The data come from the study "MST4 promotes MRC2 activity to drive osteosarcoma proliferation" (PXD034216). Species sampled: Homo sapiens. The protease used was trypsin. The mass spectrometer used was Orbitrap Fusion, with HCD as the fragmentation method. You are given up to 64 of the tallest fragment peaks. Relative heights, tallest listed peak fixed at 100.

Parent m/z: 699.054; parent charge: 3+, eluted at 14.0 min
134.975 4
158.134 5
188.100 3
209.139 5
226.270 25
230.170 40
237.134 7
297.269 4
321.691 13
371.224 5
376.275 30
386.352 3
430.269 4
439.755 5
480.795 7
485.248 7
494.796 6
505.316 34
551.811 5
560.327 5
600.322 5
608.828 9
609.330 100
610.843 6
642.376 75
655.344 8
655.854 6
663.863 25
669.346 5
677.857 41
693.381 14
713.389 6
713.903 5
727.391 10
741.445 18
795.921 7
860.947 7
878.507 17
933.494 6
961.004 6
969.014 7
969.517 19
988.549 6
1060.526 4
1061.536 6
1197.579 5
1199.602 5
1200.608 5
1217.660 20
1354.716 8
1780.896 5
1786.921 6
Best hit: (+229.16)-SK(+229.16)GQENDHVHEK(+229.16) 0.99
Modified residues: a TMT 6/10/11-plex tag on the N-terminus, a TMT 6/10/11-plex tag on K2 and a TMT 6/10/11-plex tag on K12; Matched intensity: 69%; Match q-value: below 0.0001; Protein: Peptidyl-prolyl cis-trans isomerase G (PPIG, Q13427); Neutral mass: 2094.140 Da
Assigned peaks:
| m/z | ion |
|---|---|
| 209.139 | internal-HV-CO |
| 230.170 | tag ion |
| 237.134 | internal-HV |
| 321.691 | y3++ |
| 371.224 | y4++ |
| 376.275 | y1 |
| 430.269 | b4++ |
| 439.755 | y5++ |
| 494.796 | b5++ |
| 505.316 | y2 |
| 551.811 | b6++ |
| 600.322 | b7-H2O++ |
| 609.330 | b7++ |
| 642.376 | y3 |
| 669.346 | b8-NH3++ |
| 677.857 | b8++ |
| 693.381 | prec-NH3+++ |
| 727.391 | b9++ |
| 741.445 | y4 |
| 795.921 | b10++ |
| 878.507 | y5 |
| 1217.660 | b7 |
| 1354.716 | b8 |